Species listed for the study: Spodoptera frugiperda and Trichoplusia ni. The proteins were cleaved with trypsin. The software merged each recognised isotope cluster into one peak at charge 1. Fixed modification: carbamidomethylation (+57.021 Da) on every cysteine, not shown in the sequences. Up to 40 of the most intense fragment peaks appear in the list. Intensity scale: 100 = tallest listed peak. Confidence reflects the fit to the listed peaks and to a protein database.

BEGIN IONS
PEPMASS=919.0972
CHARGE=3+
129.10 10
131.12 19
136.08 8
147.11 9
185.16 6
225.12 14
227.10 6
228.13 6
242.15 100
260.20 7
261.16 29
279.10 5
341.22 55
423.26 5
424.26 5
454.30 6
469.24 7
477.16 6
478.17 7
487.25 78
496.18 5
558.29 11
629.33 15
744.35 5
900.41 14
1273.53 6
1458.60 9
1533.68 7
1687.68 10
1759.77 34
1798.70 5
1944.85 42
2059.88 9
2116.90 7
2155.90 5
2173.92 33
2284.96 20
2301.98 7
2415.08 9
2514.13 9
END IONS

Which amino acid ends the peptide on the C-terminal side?
That is lysine (K).

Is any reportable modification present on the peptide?
Yes. Modification(s): deamidation on N8.

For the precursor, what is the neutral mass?
The m/z less the proton mass (1.00728), all multiplied by 3, is 2754.270 Da.

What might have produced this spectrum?
IQVLQGGN(deam)GQPESGRDSASEDAAPEGGK (95%)

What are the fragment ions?
129.10 → y1-H2O
147.11 → y1
225.12 → b2-NH3
227.10 → internal-PE
228.13 → internal-QV
242.15 → b2
261.16 → y3
341.22 → b3
454.30 → b4
469.24 → y5-H2O
487.25 → y5
558.29 → y6
629.33 → y7
744.35 → y8
1533.68 → y16
1759.77 → y18
1944.85 → y20
2059.88 → y21
2116.90 → y22
2155.90 → y23-H2O
2173.92 → y23
2284.96 → y24-NH3
2301.98 → y24
2415.08 → y25
2514.13 → y26

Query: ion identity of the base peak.
At m/z 242.15 the ion is b2, which denotes the first 2 residues (IQ), charge 1+.